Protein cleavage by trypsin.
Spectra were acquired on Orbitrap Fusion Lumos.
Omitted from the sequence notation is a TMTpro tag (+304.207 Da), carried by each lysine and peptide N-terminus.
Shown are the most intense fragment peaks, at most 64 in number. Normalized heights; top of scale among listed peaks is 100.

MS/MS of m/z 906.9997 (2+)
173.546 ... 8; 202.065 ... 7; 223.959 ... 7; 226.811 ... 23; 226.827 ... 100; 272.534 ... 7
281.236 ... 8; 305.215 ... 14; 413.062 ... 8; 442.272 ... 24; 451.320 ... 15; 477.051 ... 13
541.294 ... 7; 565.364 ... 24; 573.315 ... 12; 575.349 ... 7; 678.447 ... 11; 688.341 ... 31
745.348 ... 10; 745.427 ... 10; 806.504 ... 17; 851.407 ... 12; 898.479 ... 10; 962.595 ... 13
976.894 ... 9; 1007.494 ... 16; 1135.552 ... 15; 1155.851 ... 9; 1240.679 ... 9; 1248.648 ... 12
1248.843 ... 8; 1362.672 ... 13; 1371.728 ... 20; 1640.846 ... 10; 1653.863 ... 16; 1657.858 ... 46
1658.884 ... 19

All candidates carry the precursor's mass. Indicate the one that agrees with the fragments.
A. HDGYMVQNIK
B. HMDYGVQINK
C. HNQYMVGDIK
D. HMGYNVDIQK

Answer: B
b and y ions that find a matching peak: 8 for A, 15 for B, 4 for C and 6 for D.

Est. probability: 99%
Fragment annotation:
* 688.34 = b3+
* 442.27 = b1+
* 565.36 = y2+
* 1371.73 = y9+
* 806.50 = y4+
* 1007.49 = b6+
* 451.32 = y1+
* 1135.55 = b7+
* 305.22 = whole tag
* 1362.67 = b9+
* 962.60 = y6+
* 573.32 = b2+
* 1248.65 = b8+
* 851.41 = b4+
* 678.45 = y3+
* 898.48 = parent-NH3++
* 1240.68 = y8+